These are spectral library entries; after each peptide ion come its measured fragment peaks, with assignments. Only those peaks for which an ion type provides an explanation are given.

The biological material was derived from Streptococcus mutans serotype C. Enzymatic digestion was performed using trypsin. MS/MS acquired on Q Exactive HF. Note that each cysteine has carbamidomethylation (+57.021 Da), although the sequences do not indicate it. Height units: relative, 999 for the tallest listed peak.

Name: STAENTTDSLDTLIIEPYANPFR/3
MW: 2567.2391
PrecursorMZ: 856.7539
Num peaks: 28
189.0871 28 b2
199.1803 44 int(LI-CO)
215.1385 45 int(TL)
227.1753 43 int(LI)
233.1286 59 int(PY-CO)
242.1137 53 b3-H2O
243.1337 38 int(IE)
261.1234 39 int(PY)
389.1666 31 b4
402.2135 52 y3-NH3
419.2396 107 y3
432.7205 81 y7++
446.2038 38 int(PYAN)
516.2561 27 y4-NH3
533.2858 61 y4
767.3884 77 y6
847.4031 38 y7-NH3
864.4352 999 y7
907.3680 28 b9
975.4635 49 y8-H2O
993.4775 340 y8
1002.4386 26 b10-H2O
1020.4377 29 b10
1106.5613 430 y9
1135.4750 46 b11
1218.5120 103 b12-H2O
1236.5228 62 b12
1331.5834 26 b13-H2O
Estimated confidence: high, 99%

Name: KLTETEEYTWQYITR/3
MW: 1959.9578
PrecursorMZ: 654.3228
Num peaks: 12
136.0752 787 imm(Y)
159.0910 999 imm(W)
175.1185 325 y1
276.1652 189 y2
389.2525 170 y3
552.3142 831 y4
663.3516 169 y5-NH3
680.3715 777 y5
831.4017 399 b7
866.4424 554 y6
967.4975 298 y7
1095.5287 310 b9
Estimated confidence: fairly high, 90%

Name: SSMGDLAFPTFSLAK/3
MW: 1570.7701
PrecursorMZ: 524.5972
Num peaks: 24
120.0808 999 imm(F)
129.1022 94 y1-H2O
130.0861 79 y1-NH3
147.0763 96 a2
147.1124 101 y1
185.1282 27 int(LA)
201.1231 41 y2-NH3
218.1492 82 y2
286.1384 31 int(GDL)
304.0958 110 int(MGD)
331.2315 27 y3
357.1781 26 int(GDLA)
382.2196 171 y7++
418.2661 89 y4
433.2075 65 int(PTFS)
460.1467 24 b5-H2O
478.1570 25 b5
565.3367 125 y5
644.2745 24 b7-H2O
662.2814 28 b7
666.3839 171 y6
745.4225 59 y7-H2O
763.4350 406 y7
910.4951 30 y8
Estimated confidence: high, 99%

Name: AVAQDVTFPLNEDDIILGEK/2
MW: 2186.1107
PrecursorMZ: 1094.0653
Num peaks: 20
171.1127 159 b2
200.1022 117 int(AQ)
242.1506 35 b3
244.0925 117 int(QD)
315.1281 245 int(AQD)
333.1751 64 y3
414.1958 67 int(VAQD)
446.2610 63 y4
485.2343 115 b5
559.3452 109 y5
569.2538 64 int(PLNED)
672.4288 56 y6
684.2812 134 int(PLNEDD)
787.4489 56 y7
1145.5658 58 y10
1258.6471 42 y11
1338.6573 38 y12-NH3
1355.7025 999 y12
1603.8073 299 y14
1702.8633 55 y15
Estimated confidence: high, 99%

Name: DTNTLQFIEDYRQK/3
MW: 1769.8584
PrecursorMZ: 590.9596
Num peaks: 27
129.1017 420 y1-H2O
136.0756 227 imm(Y)
147.1117 202 y1
187.1432 269 int(TL-CO)
189.0863 755 a2
198.0864 214 int(TN-H2O)
199.0703 307 b2-H2O
215.1392 84 int(TL)
216.0968 326 int(TN)
217.0811 269 b2
242.1485 107 int(LQ)
248.1392 100 int(QF-CO)
276.1349 85 int(QF)
414.1624 90 b4-H2O
549.7837 81 y8++
594.3304 899 y4
604.8033 209 y9-H2O++
605.2968 280 y9-NH3++
613.8101 99 y9++
670.3446 84 y10++
709.3597 469 y5
820.3882 233 b7
838.4051 999 y6
951.4808 724 y7
1098.5499 909 y8
1209.5850 235 y9-NH3
1226.6035 307 y9
Estimated confidence: high, 99%